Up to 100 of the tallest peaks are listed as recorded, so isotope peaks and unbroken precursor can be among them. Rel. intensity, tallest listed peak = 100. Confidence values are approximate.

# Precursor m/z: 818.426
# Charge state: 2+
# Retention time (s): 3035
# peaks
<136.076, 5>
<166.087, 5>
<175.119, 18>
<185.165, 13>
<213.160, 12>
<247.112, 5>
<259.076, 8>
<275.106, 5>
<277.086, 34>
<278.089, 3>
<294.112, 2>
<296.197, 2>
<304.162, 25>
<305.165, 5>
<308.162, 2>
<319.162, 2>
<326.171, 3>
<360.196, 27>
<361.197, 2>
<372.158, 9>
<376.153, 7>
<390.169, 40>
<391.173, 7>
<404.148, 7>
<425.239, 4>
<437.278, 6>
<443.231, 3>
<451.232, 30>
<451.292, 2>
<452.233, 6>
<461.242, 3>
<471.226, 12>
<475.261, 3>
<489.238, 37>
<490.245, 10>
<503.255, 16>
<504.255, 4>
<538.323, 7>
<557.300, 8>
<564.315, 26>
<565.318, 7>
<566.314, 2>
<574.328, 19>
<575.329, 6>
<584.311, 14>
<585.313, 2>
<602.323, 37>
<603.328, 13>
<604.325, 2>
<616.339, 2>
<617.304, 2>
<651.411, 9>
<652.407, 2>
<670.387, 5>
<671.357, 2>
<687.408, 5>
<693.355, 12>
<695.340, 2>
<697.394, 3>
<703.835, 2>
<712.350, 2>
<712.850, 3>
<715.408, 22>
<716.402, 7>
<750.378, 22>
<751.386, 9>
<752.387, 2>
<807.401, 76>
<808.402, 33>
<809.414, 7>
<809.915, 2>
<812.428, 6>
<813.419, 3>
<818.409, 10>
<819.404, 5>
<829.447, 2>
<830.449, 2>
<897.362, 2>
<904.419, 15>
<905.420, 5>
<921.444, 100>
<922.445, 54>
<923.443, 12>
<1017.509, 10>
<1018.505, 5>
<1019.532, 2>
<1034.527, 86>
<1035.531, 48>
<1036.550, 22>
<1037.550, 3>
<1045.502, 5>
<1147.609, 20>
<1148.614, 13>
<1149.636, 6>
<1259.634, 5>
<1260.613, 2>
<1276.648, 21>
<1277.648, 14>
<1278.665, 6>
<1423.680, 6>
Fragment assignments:
| m/z | ion |
|---|---|
| 175.119 | y1 +R |
| 304.162 | y2 +E |
| 451.232 | y3 +F |
| 564.315 | y4 +L |
| 693.355 | y5 +E |
| 750.378 | y6 +G |
| 807.401 | y7 +G |
| 921.444 | y8 +N |
| 1034.527 | y9 +L |
| 1147.609 | y10 +L |
| 1276.648 | y11 +E |
| 1423.680 | y12 +M(ox) |
| 712.350 | y12^2 |
| 213.160 | b2 +LV |
| 360.196 | b3 +M(ox) |
| 489.238 | b4 +E |
| 602.323 | b5 +L |
| 715.408 | b6 +L |
| 829.447 | b7 +N |
| 904.419 | y8-NH3 |
| 1017.509 | y9-NH3 |
| 1259.634 | y11-NH3 |
| 703.835 | y12-NH3^2 |
| 296.197 | b3-CH4SO |
| 425.239 | b4-CH4SO |
| 471.226 | b4-H2O |
| 538.323 | b5-CH4SO |
| 584.311 | b5-H2O |
| 651.411 | b6-CH4SO |
| 697.394 | b6-H2O |
| 812.428 | b7-NH3 |
| 185.165 | a2 |
| 461.242 | a4 |
| 574.328 | a5 |
| 687.408 | a6 |
| 247.112 | internal-VM(ox) |
| 259.076 | internal-M(ox)E-H2O |
| 277.086 | internal-M(ox)E |
| 372.158 | internal-M(ox)EL-H2O |
| 376.153 | internal-VM(ox)E |
| 390.169 | internal-M(ox)EL |
| 503.255 | internal-M(ox)ELL |
| 278.089 | internal-M(ox)E M+1 |
| 305.165 | y2 M+1 |
| 361.197 | b3 M+1 |
| 391.173 | internal-M(ox)EL M+1 |
| 452.233 | y3 M+1 |
| 490.245 | b4 M+1 |
| 504.255 | internal-M(ox)ELL M+1 |
| 565.318 | y4 M+1 |
| 575.329 | a5 M+1 |
| 585.313 | b5-H2O M+1 |
| 603.328 | b5 M+1 |
| 712.850 | y12^2 M+1 |
| 751.386 | y6 M+1 |
| 752.387 | y6 M+2 |
| 808.402 | y7 M+1 |
| 830.449 | b7 M+1 |
| 905.420 | y8-NH3 M+1 |
| 922.445 | y8 M+1 |
| 923.443 | y8 M+2 |
| 1018.505 | y9-NH3 M+1 |
| 1035.531 | y9 M+1 |
| 1148.614 | y10 M+1 |
| 1277.648 | y11 M+1 |
Possible sequences:
#1 LVM(ox)ELLNGGELFER [99%]
Mods: oxidation on M3
Chemical formula: C72H118N18O23S
Bonds covered: 12 of 13
Source protein: Ribosomal protein S6 kinase alpha-5 (RPS6KA5, O75582)
Position in protein: 496-509
Neutral mass: 1634.837 Da

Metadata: Sample species: Homo sapiens. Ion dissociation was performed by HCD.